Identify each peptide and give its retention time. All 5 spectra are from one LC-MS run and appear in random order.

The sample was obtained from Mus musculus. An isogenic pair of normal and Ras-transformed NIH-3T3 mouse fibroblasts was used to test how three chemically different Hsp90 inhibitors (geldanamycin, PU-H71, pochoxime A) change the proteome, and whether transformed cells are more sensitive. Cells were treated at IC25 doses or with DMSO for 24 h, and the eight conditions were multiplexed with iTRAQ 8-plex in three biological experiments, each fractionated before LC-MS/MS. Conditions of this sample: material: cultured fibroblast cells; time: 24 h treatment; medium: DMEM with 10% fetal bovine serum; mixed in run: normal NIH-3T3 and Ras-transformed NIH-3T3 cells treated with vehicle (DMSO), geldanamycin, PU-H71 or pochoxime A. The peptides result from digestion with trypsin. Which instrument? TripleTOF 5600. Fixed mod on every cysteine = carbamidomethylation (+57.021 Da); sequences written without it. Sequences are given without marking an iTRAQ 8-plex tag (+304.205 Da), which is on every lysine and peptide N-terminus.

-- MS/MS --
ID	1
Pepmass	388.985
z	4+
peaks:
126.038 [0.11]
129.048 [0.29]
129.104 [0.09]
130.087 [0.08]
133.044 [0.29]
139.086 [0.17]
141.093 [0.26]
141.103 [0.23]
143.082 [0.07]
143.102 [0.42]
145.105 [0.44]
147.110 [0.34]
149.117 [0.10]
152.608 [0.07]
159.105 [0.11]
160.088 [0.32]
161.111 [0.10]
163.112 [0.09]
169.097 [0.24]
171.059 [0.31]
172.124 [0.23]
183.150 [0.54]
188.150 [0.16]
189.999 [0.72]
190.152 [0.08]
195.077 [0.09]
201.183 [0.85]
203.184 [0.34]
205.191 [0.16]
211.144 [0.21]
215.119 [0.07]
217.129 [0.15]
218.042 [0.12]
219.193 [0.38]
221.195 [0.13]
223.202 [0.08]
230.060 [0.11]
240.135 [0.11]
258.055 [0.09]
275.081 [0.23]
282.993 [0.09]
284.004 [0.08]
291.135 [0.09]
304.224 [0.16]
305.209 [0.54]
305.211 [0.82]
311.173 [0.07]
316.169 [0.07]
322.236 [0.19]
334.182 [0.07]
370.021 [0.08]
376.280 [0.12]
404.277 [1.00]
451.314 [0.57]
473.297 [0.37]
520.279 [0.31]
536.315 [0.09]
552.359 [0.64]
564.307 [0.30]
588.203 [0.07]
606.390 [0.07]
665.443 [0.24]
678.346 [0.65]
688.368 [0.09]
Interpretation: VCNPIITK
Estimated confidence: high, 99%
Other possibilities: none
Annotation: cleaved tag = 305.209; a1 = 376.280; b1 = 404.277; y1 = 451.314; a2 = 536.315; y2 = 552.359; b2 = 564.307; y3 = 665.443; b3 = 678.346
Eluted at 24.2 min

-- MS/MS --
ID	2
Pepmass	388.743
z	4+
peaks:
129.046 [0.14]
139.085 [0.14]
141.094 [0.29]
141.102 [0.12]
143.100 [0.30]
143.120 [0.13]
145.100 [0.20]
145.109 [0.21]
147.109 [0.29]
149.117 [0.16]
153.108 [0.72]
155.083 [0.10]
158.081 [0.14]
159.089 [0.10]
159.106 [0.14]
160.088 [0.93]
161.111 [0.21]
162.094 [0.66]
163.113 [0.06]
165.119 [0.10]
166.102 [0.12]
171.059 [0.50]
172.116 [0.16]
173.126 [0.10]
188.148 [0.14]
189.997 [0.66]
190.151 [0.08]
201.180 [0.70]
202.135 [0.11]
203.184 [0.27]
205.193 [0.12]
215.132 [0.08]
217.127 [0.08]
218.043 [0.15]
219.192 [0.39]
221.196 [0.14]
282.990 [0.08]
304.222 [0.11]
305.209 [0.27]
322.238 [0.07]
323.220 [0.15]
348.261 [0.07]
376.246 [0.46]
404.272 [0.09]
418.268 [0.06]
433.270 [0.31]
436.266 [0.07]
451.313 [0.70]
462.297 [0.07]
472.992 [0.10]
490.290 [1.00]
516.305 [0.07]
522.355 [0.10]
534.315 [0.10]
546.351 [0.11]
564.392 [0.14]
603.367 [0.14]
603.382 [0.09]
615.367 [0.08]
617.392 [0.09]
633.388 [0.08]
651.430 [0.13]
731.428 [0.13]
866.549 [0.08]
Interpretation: ANIQAVSLK
Estimated confidence: high, 99%
Other possibilities: none
Annotation: cleaved tag = 305.209; b1 = 376.246; y1 = 451.313; a2 = 462.297; b2 = 490.290; y2 = 564.392; b3 = 603.382; y3 = 651.430; b4 = 731.428
Eluted at 25.2 min

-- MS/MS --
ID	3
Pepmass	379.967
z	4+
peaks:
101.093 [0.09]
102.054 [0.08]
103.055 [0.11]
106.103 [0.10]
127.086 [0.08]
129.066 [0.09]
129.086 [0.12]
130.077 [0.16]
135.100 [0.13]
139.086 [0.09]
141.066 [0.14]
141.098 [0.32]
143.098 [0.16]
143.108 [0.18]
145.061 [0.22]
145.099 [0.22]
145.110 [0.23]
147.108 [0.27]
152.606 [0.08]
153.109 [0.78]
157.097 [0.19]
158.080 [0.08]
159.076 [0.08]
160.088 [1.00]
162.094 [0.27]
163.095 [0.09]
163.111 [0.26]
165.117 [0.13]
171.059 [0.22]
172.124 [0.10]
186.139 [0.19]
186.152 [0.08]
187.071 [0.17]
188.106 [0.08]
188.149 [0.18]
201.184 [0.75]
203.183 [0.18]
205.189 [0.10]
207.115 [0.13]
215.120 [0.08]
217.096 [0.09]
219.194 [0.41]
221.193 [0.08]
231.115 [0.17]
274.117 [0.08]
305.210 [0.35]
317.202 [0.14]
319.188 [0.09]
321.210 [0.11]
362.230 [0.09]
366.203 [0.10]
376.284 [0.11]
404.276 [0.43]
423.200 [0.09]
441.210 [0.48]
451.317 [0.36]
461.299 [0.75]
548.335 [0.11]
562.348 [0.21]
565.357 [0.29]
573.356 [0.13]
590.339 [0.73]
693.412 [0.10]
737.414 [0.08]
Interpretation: VGEFSGANK
Estimated confidence: high, 99%
Other possibilities: none
Annotation: Imm-E = 102.054; cleaved tag = 305.210; a1 = 376.284; b1 = 404.276; y1 = 451.317; b2 = 461.299; y2-NH3 = 548.335; a3 = 562.348; y2 = 565.357; b3 = 590.339; y4 = 693.412; b4 = 737.414
Eluted at 21.4 min

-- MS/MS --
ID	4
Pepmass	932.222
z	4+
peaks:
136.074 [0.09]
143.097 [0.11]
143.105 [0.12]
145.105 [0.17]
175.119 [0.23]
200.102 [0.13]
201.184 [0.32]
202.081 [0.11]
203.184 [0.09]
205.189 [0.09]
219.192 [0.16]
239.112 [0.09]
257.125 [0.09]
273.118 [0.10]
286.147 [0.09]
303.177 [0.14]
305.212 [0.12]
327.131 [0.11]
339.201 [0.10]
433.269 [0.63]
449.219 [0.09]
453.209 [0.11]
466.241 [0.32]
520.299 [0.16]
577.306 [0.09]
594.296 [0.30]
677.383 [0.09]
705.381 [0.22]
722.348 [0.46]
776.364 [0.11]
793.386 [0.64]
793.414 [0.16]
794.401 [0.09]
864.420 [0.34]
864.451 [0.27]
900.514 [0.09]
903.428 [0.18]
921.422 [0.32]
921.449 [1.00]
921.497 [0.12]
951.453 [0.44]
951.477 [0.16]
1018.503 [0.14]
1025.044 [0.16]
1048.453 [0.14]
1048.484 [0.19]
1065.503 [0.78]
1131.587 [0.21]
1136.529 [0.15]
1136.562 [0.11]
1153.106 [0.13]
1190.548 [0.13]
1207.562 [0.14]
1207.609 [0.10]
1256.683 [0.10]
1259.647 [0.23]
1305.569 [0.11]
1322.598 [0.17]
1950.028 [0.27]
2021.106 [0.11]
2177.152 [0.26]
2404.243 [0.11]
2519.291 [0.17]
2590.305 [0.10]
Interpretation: QSGQTDPLQKEEVQAGVDAANSAAQQYQR
Estimated confidence: high, 99%
Other possibilities: none
Annotation: Imm-Y = 136.074; y1 = 175.119; internal-QA = 200.102; internal-NS = 202.081; internal-QQ = 257.125; internal-SGQ = 273.118; y2-NH3 = 286.147; y2 = 303.177; cleaved tag = 305.212; internal-PLQ = 339.201; b1 = 433.269; y3-NH3 = 449.219; y3 = 466.241; b2 = 520.299; y4 = 594.296; a4 = 677.383; b4 = 705.381; y5 = 722.348; y6-NH3 = 776.364; y6 = 793.386; y7 = 864.420; b6-H2O = 903.428; b6 = 921.449; y8 = 951.453; b7 = 1018.503; b13 2+ = 1025.044; y9-NH3 = 1048.484; y9 = 1065.503; b8 = 1131.587; y10 = 1136.529; b16 2+ = 1153.106; y11-NH3 = 1190.548; y11 = 1207.562; b9 = 1259.647; y12-NH3 = 1305.569; y12 = 1322.598; b12 = 1950.028; b14 = 2177.152; b17 = 2404.243; b18 = 2519.291; b19 = 2590.305
Eluted at 35.1 min

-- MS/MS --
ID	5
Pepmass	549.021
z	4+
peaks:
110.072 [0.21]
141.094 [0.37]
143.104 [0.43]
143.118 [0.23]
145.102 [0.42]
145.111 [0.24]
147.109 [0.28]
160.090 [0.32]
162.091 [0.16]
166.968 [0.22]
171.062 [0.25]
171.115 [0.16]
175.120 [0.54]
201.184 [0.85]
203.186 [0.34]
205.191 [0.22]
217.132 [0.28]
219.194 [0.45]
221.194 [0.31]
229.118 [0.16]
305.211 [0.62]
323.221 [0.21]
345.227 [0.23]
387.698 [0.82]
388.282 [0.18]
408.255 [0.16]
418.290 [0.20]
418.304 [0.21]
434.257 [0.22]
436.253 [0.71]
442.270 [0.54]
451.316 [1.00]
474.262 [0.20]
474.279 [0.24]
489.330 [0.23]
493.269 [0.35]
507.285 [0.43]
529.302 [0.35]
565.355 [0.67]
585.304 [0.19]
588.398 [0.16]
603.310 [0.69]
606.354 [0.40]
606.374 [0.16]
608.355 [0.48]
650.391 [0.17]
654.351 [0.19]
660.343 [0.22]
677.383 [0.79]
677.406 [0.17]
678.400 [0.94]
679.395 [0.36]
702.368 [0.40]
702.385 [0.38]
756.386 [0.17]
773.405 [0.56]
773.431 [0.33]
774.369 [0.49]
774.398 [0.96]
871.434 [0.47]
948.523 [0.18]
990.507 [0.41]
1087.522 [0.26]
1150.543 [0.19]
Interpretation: HSMNPFCEIAVEEAVR
Estimated confidence: high, 99%
Other possibilities: none
Annotation: Imm-H = 110.072; y1 = 175.120; cleaved tag = 305.211; y3 = 345.227; b4 2+ = 387.698; b1 = 442.270; y4 = 474.262; b2 = 529.302; y5-H2O = 585.304; y5 = 603.310; b3 = 660.343; y6 = 702.385; b4-H2O = 756.386; y7 = 773.405; b4 = 774.398; b5 = 871.434
Eluted at 37.8 min